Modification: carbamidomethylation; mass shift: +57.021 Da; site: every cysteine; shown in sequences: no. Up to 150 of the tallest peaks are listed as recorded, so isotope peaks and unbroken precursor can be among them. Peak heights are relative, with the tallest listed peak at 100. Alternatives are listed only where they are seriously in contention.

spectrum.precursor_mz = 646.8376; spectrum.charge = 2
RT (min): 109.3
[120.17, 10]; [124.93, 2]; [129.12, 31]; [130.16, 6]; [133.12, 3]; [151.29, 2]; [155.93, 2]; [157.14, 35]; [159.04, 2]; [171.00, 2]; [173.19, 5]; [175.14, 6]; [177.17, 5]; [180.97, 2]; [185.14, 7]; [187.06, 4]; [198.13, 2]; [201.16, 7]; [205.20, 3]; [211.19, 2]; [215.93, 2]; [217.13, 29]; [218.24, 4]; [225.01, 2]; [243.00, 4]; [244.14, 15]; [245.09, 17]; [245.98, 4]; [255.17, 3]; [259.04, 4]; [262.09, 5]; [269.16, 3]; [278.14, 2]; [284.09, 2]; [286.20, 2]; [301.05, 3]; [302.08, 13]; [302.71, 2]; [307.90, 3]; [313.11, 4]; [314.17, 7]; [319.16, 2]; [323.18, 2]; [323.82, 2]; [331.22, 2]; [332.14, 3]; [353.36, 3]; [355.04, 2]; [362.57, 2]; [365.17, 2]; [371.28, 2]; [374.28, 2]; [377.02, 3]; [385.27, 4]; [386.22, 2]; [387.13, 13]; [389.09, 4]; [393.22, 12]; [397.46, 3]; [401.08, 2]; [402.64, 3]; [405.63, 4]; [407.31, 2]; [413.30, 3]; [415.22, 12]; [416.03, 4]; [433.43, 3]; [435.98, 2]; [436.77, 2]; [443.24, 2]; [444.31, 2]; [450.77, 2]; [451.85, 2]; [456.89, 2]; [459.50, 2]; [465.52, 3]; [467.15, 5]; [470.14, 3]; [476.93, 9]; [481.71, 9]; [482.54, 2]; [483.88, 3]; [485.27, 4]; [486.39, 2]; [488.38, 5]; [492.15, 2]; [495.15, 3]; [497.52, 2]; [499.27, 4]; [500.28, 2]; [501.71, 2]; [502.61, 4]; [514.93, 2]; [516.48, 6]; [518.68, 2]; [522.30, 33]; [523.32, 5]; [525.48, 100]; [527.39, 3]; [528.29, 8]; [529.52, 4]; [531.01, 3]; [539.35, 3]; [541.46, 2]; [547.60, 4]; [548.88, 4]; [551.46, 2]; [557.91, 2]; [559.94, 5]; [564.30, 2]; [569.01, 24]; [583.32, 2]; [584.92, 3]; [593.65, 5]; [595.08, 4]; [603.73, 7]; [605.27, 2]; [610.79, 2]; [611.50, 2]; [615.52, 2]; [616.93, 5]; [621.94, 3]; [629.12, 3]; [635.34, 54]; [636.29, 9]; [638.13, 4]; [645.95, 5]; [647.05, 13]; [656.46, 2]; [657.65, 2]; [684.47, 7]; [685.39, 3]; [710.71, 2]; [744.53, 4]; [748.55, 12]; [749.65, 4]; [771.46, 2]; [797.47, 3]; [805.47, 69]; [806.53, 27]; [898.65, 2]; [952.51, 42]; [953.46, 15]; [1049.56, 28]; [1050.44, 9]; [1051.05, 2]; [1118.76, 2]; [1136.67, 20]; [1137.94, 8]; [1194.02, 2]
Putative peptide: [+43.0058]-ISPFGLLEMSR (0.85)
Modifications: carbamylation on the N-terminus
Molecular formula: C57H93N15O17S
Monoisotopic mass: 1291.6595 Da
Precursor mass error: +0.9 ppm
Protein: Ribonuclease E (rne, A0AAX3WBP7)
Measured neutral mass: 1291.661 Da
Residues the ladder does not order: none
Assigned peaks:
175.14 → y1+
262.09 → y2+
393.22 → y3+
522.30 → y4+
635.34 → y5+
748.55 → y6+
805.47 → y7+
952.51 → y8+
476.93 → y8++
1049.56 → y9+
525.48 → y9++
1136.67 → y10+
569.01 → y10++
157.14 → b1+
244.14 → b2+
488.38 → b4+
771.46 → b7+
245.09 → y2-NH3+
527.39 → b5-H2O+
528.29 → b5-NH3+
129.12 → a1+
120.17 → immonium F
523.32 → y4+ iso1
636.29 → y5+ iso1
749.65 → y6+ iso1
806.53 → y7+ iso1
953.46 → y8+ iso1
1050.44 → y9+ iso1

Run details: Organism: Methylorubrum extorquens PA1. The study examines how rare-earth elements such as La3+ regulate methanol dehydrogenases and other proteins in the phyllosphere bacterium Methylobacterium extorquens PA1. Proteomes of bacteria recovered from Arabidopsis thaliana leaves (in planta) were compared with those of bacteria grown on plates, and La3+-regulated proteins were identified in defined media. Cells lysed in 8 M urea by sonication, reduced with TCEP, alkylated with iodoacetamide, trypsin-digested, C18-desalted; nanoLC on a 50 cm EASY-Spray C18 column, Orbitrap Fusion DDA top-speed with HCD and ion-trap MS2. Experimental condition: strain: PA1; material: bacterial cells. The sample was digested using trypsin. The mass spectrometer used was Orbitrap Fusion, with HCD as the fragmentation method. Expect fragment mass errors of up to 0.5 m/z.